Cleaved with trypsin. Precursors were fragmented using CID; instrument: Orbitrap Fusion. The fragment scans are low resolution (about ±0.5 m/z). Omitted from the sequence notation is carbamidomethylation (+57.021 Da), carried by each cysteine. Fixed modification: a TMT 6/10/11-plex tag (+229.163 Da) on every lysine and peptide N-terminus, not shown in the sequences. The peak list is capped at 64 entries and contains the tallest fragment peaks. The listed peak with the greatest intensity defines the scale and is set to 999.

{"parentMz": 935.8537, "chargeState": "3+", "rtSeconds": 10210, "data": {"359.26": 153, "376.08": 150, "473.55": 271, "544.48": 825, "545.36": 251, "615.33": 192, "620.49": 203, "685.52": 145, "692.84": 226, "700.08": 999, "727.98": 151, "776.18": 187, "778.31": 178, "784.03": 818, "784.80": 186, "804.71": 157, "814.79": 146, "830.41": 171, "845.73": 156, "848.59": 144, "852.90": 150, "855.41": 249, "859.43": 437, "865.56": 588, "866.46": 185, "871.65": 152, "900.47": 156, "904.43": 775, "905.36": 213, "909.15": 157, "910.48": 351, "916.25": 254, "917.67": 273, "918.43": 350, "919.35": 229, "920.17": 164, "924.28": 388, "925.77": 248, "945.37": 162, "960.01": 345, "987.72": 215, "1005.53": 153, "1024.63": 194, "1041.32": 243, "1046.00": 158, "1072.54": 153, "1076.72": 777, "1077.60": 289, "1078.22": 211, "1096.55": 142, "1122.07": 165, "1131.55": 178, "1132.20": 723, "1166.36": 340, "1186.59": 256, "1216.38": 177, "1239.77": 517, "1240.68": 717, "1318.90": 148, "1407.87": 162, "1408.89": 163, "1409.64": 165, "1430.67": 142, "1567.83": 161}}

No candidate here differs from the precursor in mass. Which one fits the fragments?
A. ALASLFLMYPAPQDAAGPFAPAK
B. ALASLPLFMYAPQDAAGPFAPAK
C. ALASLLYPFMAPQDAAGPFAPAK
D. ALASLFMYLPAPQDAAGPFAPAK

A - ALASLFLMYPAPQDAAGPFAPAK. Matched b and y ions: 14 for A, 9 for B, 9 for C and 11 for D.

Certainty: 0.99
Marked peaks:
ion	m/z
y1-17	359.26
y3	544.48
y3 M+1	545.36
y4	615.33
b5	685.52
y12^2	700.08
y14^2	784.03
y6	859.43
y15^2	865.56
b15^2	910.48
a7	917.67
y8 or y17^2	987.72
b8	1076.72
b8 M+1	1077.60
b19^2	1096.55
b20^2	1131.55
b9	1239.77
b10-18	1318.90
b11	1407.87
b11 M+1	1408.89